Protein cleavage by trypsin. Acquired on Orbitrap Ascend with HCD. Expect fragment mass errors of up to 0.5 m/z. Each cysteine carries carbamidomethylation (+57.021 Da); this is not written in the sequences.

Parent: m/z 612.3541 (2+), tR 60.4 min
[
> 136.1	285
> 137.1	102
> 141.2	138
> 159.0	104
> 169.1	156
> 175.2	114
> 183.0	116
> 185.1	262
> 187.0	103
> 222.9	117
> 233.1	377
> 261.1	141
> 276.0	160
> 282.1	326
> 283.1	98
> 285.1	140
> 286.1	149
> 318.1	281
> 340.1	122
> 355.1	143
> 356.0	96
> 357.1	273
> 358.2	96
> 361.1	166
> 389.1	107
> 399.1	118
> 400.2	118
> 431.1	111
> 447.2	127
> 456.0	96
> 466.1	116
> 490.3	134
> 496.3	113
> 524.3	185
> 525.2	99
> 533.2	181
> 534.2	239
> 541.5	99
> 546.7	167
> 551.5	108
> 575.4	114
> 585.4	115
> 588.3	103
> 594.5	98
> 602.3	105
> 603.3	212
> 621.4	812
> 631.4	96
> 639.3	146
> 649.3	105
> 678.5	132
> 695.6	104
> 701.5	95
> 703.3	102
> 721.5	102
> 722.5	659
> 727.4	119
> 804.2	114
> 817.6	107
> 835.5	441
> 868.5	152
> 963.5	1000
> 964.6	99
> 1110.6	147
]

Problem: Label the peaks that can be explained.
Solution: 185.1 [y(1)+]; 282.1 [y(2)+]; 524.3 [y(4)+]; 621.4 [y(5)+]; 722.5 [y(6)+]; 835.5 [y(7)+]; 963.5 [y(9)+]; 1110.6 [y(10)+]; 261.1 [b(2)+]; 318.1 [b(3)+]; 389.1 [b(4)+]; 585.4 [b(6)-H2O+]; 233.1 [a(2)+]; 361.1 [a(4)+]; 964.6 [y(9)+ isotope]

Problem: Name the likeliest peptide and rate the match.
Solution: LFGALTPLEPR(+10.01) (confidence 99%)

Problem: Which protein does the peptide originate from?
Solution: AP-3 complex subunit delta-1 (AP3D1, O14617), residues 244 to 254.